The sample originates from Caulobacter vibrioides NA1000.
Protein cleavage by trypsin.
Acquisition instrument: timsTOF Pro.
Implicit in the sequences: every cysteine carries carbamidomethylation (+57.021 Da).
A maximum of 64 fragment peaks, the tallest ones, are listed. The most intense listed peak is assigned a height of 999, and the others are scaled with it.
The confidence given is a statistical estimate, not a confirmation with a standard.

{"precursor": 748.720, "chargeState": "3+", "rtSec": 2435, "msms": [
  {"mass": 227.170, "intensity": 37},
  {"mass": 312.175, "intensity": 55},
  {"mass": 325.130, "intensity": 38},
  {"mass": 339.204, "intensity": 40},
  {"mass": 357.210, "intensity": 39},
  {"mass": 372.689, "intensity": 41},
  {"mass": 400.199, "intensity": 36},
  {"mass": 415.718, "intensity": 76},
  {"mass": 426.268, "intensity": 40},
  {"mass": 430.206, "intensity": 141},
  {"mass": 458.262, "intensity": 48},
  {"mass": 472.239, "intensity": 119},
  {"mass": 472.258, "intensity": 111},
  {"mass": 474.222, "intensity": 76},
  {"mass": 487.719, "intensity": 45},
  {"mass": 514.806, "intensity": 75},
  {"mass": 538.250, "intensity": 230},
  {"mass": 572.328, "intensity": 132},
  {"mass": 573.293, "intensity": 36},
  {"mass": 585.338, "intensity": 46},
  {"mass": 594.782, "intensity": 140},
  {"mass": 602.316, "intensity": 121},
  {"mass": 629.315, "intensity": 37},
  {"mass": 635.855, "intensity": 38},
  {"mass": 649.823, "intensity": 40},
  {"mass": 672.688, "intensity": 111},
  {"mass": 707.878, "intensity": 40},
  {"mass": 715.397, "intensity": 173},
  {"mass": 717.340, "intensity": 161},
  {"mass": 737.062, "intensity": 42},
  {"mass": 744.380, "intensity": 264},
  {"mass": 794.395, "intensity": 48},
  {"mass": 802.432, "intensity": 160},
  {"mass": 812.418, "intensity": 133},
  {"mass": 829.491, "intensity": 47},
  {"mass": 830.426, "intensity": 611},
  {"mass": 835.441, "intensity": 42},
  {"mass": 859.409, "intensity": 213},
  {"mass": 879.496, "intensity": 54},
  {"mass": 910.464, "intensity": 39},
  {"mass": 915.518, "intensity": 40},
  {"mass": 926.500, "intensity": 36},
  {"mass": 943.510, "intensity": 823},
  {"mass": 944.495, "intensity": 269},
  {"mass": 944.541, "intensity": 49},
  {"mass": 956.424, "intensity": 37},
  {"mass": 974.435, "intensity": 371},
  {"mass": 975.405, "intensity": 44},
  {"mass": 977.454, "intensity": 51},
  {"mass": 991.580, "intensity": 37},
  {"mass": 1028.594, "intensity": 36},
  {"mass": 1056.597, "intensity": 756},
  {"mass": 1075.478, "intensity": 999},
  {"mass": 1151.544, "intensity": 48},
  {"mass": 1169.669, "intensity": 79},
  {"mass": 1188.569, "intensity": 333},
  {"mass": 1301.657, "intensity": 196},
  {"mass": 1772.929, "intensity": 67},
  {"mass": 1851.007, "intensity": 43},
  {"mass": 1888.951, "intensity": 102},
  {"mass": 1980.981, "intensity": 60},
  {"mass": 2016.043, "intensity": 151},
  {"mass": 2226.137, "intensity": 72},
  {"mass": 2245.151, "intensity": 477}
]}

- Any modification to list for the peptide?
  The answer is no.

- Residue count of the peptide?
  Residues: 20.

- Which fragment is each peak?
  312.175: y2 | 339.204: b3-H2O | 357.210: b3 | 372.689: y6(2+) | 415.718: b8(2+) | 430.206: y7(2+) | 472.239: b4 | 472.258: b9(2+) | 487.719: y8(2+) | 538.250: y9(2+) | 572.328: y4 | 573.293: b5 | 585.338: b11(2+) | 594.782: y10(2+) | 635.855: b12(2+) | 672.688: y18(3+) | 707.878: y12(2+) | 717.340: b7 | 744.380: y6 | 802.432: a8 | 812.418: b8-H2O | 830.426: b8 | 859.409: y7 | 910.464: b17(2+) | 915.518: a9 | 926.500: b9-NH3 | 943.510: b9 | 956.424: y8-H2O | 974.435: y8 | 1028.594: a10 | 1056.597: b10 | 1075.478: y9 | 1169.669: b11 | 1188.569: y10 | 1301.657: y11 | 1772.929: y16 | 2016.043: y18

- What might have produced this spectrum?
  LDKDTSGLILITDDGDFLHR
Confidence: firm
Alternatives: none